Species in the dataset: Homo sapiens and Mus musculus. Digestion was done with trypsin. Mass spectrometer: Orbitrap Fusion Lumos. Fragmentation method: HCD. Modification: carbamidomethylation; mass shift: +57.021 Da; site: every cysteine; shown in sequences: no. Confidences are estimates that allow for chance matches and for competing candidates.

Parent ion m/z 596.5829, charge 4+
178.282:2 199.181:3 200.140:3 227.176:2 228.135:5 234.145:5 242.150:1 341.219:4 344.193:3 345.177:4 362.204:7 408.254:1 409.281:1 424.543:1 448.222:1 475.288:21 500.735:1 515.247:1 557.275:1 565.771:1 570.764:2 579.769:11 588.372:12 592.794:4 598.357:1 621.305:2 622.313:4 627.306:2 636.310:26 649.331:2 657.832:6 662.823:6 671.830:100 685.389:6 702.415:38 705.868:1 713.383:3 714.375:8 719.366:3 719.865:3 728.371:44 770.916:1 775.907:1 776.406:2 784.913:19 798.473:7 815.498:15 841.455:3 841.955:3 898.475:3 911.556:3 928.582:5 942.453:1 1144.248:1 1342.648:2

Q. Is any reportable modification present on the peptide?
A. Negative.

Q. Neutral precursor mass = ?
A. M = (m/z − 1.00728) × 4 = 2382.302 Da.

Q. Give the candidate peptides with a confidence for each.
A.
1) TGPGQHLNHSELAILLNLLQSK, probability 99%

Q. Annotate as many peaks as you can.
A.
IL-CO internal	199.181
IL internal	227.176
a3+	228.135
y2+	234.145
LQ internal	242.150
LLN internal	341.219
y3-H2O+	344.193
y3-NH3+	345.177
y3+	362.204
y7++	408.254
b12+++	424.543
b13+++	448.222
y4+	475.288
b10++	515.247
b11-H2O++	570.764
b11++	579.769
y5+	588.372
b12-H2O++	627.306
b12++	636.310
b13-H2O++	662.823
b13++	671.830
y6-NH3+	685.389
y6+	702.415
b14-H2O++	719.366
b14-NH3++	719.865
b14++	728.371
b15-H2O++	775.907
b15-NH3++	776.406
b15++	784.913
y7-NH3+	798.473
y7+	815.498
b16++	841.455
b16++ 13C	841.955
b17++	898.475
y8-NH3+	911.556
y8+	928.582
b9+	942.453
b13+	1342.648

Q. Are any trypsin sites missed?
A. None.

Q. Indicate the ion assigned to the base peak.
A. Ion: b13++. m/z: 671.830. Corresponds to the first 13 residues (TGPGQHLNHSELA), charge 2+.

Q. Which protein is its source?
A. Cyclin-dependent kinase 13 (CDK13, Q14004, Homo sapiens), residues 1081 to 1102.